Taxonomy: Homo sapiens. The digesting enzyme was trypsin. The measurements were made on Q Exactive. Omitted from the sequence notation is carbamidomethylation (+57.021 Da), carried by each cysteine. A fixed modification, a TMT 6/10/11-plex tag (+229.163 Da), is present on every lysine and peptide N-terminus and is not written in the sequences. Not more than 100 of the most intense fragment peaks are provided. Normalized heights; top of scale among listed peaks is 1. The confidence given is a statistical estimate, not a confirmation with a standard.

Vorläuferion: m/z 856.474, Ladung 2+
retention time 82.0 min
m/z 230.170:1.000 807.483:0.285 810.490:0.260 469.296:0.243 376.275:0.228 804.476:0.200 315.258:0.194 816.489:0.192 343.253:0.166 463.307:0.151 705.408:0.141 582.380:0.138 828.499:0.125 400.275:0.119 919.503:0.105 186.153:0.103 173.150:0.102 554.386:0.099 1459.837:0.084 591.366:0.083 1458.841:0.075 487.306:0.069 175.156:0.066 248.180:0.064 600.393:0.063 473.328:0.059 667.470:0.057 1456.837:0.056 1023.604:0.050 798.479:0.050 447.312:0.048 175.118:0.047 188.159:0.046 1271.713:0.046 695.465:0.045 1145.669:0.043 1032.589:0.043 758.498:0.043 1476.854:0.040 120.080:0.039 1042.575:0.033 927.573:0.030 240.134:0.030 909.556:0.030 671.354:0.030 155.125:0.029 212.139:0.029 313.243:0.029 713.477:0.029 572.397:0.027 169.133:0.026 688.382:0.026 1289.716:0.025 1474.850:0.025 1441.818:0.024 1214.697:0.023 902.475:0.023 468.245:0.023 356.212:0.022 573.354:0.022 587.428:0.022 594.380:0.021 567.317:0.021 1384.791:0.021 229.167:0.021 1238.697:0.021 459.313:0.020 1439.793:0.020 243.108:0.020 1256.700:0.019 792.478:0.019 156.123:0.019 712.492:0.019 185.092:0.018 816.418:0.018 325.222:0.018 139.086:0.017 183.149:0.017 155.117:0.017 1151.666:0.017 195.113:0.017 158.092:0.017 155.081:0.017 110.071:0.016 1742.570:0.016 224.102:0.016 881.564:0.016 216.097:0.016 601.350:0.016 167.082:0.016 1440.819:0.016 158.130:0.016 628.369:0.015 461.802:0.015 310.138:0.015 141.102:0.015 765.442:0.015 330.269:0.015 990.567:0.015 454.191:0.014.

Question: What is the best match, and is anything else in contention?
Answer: IGS(ph)LIDVNQSK
Certainty: 0.99

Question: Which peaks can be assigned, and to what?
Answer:
mz,ion
376.28,y1
463.31,y2
591.37,y3
705.41,y4
804.48,y5
919.50,y6
1032.59,y7
1145.67,y8
343.25,b1
400.28,b2
573.35,y3-H2O
688.38,y4-NH3
902.48,y6-NH3
1214.70,y9-H3PO4
1271.71,y10-H3PO4
469.30,b3-H3PO4
582.38,b4-H3PO4
695.47,b5-H3PO4
810.49,b6-H3PO4
909.56,b7-H3PO4
1023.60,b8-H3PO4
1151.67,b9-H3PO4
1238.70,b10-H3PO4
315.26,a1
807.48,parent-H3PO4²⁺
216.10,int QS
243.11,int NQ
230.17,cleaved tag

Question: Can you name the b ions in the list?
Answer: b1 and b2.

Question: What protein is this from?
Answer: Protein mago nashi homolog 2 (MAGOHB, Q96A72), residues 106 to 116; it is shared, with other genes numbering 1.

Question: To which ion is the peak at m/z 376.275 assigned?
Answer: The annotation at m/z 376.275 is y1, which stands for the last residue (K), charge 1+.